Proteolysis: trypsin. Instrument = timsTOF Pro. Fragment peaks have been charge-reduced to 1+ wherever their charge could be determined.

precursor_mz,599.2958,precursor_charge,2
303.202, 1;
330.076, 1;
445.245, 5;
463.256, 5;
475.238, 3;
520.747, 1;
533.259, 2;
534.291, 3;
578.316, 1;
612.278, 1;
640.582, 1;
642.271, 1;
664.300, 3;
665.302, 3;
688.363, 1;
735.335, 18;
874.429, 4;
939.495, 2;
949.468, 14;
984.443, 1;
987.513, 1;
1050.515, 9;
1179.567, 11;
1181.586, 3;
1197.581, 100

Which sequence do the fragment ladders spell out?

The precursor ion (m/z 599.2958, charge 2+) has a neutral mass of 1196.577 Da.

y series from the C-terminal end, starting value H2O + H+ (19.018):
y? 303.202: +284.184 = maybe K + R; order not shown
y? 533.259: +230.057 = perhaps D + D
y? 664.300: +131.041 = M
y? 735.335: +71.035 = A
y? 949.468: +214.133 = maybe L/I + T; order not shown
y? 1050.515: +101.047 = T
Step from the final y ion to the whole peptide (MH+): 147.07 = F

b series, read from the N-terminus, beginning at a proton (1.007):
b? 463.256: +462.249 = a gap (residues unknown)
b? 534.291: +71.035 = A

Combined: FT[214.133]AM[230.057][284.184]. These steps give only the mass of each gap.

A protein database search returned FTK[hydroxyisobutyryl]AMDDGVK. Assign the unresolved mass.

The gap of 214.133 is K[hydroxyisobutyryl], calculated 214.132.
The gap of 230.057 is DD, calculated 230.054.
The gap of 284.184 is GVK, calculated 284.185.
Peptide mass: 1196.575 Da (calculated).

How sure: strong
Peak labels:
parent	1197.581
y7	735.335
y8	949.468
y9	1050.515
b3-H2O	445.245
b3	463.256
b4	534.291
y8++	475.238
y6	664.300
y5	533.259
y3	303.202